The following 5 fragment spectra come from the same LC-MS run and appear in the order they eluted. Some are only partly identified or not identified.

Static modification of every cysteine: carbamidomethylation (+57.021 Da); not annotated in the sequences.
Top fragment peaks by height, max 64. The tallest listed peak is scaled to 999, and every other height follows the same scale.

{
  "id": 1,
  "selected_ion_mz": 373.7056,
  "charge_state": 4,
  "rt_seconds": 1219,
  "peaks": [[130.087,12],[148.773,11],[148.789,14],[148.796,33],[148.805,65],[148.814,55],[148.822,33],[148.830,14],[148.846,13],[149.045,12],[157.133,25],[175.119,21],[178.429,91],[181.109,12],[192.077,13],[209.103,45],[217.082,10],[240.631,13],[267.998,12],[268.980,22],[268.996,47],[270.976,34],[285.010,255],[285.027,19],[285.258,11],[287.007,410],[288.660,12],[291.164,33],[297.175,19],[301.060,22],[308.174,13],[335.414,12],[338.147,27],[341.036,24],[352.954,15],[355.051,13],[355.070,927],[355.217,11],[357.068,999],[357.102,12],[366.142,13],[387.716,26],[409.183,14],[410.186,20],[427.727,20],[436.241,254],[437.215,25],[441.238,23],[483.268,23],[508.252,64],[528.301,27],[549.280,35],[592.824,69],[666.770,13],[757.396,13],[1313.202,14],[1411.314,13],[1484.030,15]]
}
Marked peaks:
175.119: y1
387.716: y6++
436.241: y7++
291.164: y7+++
528.301: y9++
592.824: y10++
441.238: y11+++
308.174: b3
437.215: b4
508.252: b5
757.396: y6-NH3
427.727: y7-NH3++
Sequence: VAHEALPNRVTER (confidence 0.90)
Bonds covered: 7 of 12; Precursor neutral mass: 1490.793 Da

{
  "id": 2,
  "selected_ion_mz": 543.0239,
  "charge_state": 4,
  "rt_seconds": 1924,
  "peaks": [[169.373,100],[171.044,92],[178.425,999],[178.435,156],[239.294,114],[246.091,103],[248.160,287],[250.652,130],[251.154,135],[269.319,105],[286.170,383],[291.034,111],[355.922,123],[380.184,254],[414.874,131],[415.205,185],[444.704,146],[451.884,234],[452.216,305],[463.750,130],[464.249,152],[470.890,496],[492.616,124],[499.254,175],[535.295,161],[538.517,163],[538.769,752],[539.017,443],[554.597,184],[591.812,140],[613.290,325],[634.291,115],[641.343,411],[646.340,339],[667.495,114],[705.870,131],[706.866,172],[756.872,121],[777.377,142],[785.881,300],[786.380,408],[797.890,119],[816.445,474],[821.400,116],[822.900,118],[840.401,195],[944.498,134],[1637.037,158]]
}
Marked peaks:
248.160: y2
646.340: y6
816.445: y8
944.498: y9
591.812: y11++
641.343: y12++
705.870: y13++
785.881: y14++
821.400: y15++
380.184: b6++
444.704: b7++
613.290: b10++
451.884: b11+++
470.890: b12+++
463.750: y9-H2O++
464.249: y9-NH3++
777.377: y14-NH3++
538.517: parent-H2O++++
538.769: parent-NH3++++
452.216: b11+++ 13C
539.017: parent-NH3++++ 13C
786.380: y14++ 13C
Sequence: HKVYACEVTHQGLS[+27.9949]SPVTK (confidence 0.45); HKVYACEVTHQGLSS[+27.9949]PVTK (confidence 0.45)
Too few site-determining ions to place the modification firmly.
Precursor neutral mass: 2168.066 Da

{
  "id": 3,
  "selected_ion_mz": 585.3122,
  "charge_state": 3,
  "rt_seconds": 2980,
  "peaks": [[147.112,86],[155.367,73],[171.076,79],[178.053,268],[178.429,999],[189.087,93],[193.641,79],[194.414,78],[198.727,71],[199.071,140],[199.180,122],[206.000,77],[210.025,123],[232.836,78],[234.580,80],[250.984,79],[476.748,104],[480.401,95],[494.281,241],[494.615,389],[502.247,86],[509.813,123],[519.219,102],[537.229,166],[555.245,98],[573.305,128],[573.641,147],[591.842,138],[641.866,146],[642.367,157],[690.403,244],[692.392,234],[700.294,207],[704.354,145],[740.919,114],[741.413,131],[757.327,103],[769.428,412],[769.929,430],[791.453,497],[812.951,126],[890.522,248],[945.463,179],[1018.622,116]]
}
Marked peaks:
147.112: y1
690.403: y6
791.453: y7
890.522: y8
1018.622: y9
509.813: y9++
641.866: y11++
692.392: y12++
740.919: y13++
494.281: y13+++
769.428: y14++
812.951: y15++
199.071: b2-H2O
555.245: b6-H2O
945.463: b9-H2O
189.087: a2
494.615: y13+++ 13C
642.367: y11++ 13C
769.929: y14++ 13C
Sequence: ESGPTTYKVTS[+27.9949]TLTIK (confidence 0.40); ESGPTTYKVTST[+27.9949]LTIK (confidence 0.20); ESGPTTYKVTSTLT[+27.9949]IK (confidence 0.20)
Too few site-determining ions to place the modification firmly.
Precursor neutral mass: 1752.915 Da

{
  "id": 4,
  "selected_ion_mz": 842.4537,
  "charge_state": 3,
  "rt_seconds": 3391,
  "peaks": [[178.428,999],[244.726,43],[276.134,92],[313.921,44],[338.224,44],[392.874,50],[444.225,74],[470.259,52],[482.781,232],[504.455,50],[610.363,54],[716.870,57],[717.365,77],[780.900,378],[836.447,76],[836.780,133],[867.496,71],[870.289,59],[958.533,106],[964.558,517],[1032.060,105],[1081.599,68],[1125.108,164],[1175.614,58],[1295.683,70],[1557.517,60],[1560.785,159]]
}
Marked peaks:
867.496: y8
964.558: y9
482.781: y9++
958.533: y17++
1032.060: y18++
1081.599: y19++
1125.108: y20++
276.134: b2
1295.683: b11
716.870: b12++
1560.785: b13
780.900: b13++
1175.614: b21++
444.225: b4-H2O
836.447: parent-NH3+++
836.780: parent-NH3+++ 13C
Sequence: FQSVFTVTRQTHQPPAPNSLIR as its M+1 isotope (confidence 0.90)
Bonds covered: 9 of 21; Protein match: Complement C1q subcomponent subunit C (C1QC, P02747); Precursor neutral mass: 2524.339 Da (M+1 peak)

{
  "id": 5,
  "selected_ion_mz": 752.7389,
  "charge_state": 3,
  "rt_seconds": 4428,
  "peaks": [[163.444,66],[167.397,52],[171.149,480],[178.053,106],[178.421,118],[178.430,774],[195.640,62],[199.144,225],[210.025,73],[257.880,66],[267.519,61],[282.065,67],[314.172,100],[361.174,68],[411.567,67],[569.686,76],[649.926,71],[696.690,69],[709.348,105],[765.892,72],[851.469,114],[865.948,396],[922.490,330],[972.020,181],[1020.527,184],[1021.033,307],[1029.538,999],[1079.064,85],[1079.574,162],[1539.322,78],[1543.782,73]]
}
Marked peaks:
851.469: y7
709.348: y11++
765.892: y12++
865.948: y14++
922.490: y15++
972.020: y16++
1029.538: y17++
1079.064: y18++
199.144: b2
314.172: b3
1020.527: y8-NH3
1021.033: y17-NH3++
171.149: a2
1079.574: y18++ 13C
Sequence: VVS[+27.9949]VLTVLHQDWLNGKEYK (confidence 0.40)
Precursor neutral mass: 2255.195 Da

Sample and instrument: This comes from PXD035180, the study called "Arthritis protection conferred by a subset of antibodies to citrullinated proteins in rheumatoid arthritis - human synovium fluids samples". Source species: Homo sapiens. The sample: material: synovial fluid, immunoprecipitated; clinical group: rheumatoid arthritis. The proteins were cleaved with trypsin. Fragmentation was carried out by HCD, with Orbitrap Fusion Lumos as the instrument.